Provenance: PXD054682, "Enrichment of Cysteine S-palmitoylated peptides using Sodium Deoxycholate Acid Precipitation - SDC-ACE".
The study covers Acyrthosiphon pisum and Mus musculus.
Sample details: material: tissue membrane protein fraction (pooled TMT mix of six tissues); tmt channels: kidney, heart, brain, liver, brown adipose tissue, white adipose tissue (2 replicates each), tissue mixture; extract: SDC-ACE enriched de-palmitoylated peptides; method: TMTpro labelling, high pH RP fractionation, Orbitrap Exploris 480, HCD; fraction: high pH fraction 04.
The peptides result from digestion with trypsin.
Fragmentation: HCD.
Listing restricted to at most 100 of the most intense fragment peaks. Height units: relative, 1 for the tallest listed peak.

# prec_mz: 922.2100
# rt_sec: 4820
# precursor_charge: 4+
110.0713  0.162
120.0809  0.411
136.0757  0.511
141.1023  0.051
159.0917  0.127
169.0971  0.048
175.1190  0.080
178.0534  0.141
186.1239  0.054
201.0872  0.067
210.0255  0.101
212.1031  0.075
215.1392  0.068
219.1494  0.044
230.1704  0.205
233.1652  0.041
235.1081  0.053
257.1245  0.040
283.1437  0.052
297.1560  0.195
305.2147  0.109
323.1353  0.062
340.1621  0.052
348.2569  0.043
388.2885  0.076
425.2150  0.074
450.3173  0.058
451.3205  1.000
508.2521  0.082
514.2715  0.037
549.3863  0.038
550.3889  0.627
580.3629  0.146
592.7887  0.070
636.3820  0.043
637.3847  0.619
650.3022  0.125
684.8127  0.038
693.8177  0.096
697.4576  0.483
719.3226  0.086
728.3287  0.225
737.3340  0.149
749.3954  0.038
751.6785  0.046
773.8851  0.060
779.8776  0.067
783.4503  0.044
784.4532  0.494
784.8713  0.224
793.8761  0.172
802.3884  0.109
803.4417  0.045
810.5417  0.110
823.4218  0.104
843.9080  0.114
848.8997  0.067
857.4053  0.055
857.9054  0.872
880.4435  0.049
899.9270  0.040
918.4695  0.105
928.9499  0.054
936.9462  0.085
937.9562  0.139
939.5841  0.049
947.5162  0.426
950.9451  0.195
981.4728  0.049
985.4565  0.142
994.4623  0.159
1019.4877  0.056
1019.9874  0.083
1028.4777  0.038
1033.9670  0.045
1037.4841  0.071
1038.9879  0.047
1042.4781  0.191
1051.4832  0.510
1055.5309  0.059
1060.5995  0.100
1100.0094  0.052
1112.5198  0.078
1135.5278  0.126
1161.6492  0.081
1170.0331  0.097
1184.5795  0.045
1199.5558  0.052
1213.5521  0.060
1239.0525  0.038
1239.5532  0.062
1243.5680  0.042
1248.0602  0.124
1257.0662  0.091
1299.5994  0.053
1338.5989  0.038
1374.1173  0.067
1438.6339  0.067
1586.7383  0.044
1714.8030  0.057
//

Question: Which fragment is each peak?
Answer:
  451.3205 y1
  550.3889 y2
  697.4576 y3
  810.5417 y4
  939.5841 y5
  773.8851 b10^2+
  823.4218 b11^2+
  880.4435 b12^2+
  937.9562 b13^2+
  1019.4877 b14^2+
  1112.5198 b16^2+
  1170.0331 b17^2+
  1213.5521 b18^2+
  1257.0662 b19^2+
  1338.5989 b20^2+
  1374.1173 b21^2+
  1438.6339 b22^2+
  928.9499 b13-H2O^2+
  1038.9879 b15-H2O^2+
  1248.0602 b19-H2O^2+
  235.1081 a2
  120.0809 imm. F
  136.0757 imm. Y
  305.2147 whole tag
  1019.9874 b14^2+ M+1

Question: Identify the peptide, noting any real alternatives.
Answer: FDDGTYRC(+57.02)K(+304.21)VVNDYGEDSSYAELFVK(+304.21) (0.99)

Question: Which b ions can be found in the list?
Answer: b10, b11, b12, b13, b14, b16, b17, b18, b19, b20, b21 and b22.